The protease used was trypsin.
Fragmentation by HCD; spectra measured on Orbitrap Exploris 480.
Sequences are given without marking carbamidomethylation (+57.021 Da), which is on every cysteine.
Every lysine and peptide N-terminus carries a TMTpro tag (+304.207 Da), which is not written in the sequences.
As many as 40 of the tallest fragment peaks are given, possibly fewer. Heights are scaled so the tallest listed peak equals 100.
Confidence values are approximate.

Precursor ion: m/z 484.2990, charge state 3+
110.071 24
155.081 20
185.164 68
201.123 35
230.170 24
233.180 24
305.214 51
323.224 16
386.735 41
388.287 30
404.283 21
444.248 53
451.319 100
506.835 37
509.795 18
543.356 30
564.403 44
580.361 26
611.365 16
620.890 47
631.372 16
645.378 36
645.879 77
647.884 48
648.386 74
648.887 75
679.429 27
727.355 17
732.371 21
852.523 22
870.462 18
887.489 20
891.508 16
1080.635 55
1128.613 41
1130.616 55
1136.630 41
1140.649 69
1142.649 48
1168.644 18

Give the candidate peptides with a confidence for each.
{"VRPDDLK": 0.99}

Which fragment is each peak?
305.214 tag ion, 386.735 b4++, 404.283 b1, 444.248 b5++, 451.319 y1, 543.356 b2-NH3, 564.403 y2, 679.429 y3, 870.462 b5-NH3, 887.489 b5, 891.508 y5

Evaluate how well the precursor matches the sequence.
A theoretical m/z of 484.3006 puts the error at -3.4 ppm.